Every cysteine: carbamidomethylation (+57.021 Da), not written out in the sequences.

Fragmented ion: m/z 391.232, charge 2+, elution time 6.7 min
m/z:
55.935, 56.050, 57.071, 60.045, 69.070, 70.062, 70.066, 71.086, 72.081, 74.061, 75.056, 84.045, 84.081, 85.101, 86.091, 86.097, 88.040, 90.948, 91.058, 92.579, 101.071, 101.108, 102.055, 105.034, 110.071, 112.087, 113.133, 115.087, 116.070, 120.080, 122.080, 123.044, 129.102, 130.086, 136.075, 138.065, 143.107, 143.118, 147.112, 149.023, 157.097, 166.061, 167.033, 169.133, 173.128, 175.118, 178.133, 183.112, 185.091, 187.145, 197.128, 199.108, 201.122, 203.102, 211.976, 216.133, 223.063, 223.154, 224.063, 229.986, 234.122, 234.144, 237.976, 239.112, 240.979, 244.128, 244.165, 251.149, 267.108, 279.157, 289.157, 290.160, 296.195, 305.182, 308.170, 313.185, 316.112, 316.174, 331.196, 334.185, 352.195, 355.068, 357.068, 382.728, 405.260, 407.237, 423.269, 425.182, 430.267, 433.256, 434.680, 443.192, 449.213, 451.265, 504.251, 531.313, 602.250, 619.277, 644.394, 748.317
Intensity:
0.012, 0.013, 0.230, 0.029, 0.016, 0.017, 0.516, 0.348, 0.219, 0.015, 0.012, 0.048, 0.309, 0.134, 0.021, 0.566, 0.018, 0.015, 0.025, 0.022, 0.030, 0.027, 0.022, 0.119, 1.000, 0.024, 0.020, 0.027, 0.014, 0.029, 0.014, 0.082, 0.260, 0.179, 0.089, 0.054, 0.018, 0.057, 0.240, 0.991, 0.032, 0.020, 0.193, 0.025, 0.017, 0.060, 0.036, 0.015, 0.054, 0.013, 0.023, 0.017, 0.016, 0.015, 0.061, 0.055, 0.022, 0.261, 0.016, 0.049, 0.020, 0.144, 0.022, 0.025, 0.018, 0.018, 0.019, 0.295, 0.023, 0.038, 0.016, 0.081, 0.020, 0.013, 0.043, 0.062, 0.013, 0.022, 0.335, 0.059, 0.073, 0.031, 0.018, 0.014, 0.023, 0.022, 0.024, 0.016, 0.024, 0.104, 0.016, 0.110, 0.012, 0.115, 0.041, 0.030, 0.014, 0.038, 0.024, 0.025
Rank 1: HLSIPSK 0.99
Molecular formula: C35H60N10O10
Calculated mass: 780.4494 Da
Explained intensity: 53%
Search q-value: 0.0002
Protein match: Cilia- and flagella-associated protein 91 (CFAP91, Q7Z4T9)
Protein positions: 180-186
Protein's organism: Homo sapiens
Measured neutral mass: 780.449 Da
Labelled peaks:
Imm-S 60.045
Imm-P 70.066
Imm-K-NH3 84.081
Imm-L/I 86.097
Imm-K 101.108
Imm-H 110.071
y1-H2O 129.102
y1-NH3 130.086
y1 147.112
int. PS-CO 157.097
int. LS-CO 173.128
int. LS-H2O 183.112
int. PS 185.091
int. LS 201.122
y2-H2O 216.133
a2 223.154
y2 234.144
b2 251.149
y3-H2O 313.185
y3 331.196
a4 423.269
b4-H2O 433.256
b4 451.265
y5 531.313
y6 644.394

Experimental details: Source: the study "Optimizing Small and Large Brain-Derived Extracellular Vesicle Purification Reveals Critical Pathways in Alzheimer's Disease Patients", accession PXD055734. The sample was obtained from Homo sapiens. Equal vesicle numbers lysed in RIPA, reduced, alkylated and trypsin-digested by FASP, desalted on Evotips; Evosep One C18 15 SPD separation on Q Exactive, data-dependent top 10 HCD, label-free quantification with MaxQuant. The sample: material: brain-derived extracellular vesicles (prefrontal cortex, post-mortem); clinical group: Alzheimer's disease; extract: enriched-small extracellular vesicles; brain dissociation enzyme: collagenase. The enzyme used for digestion was trypsin. Mass spectrometer Q Exactive, fragmentation HCD.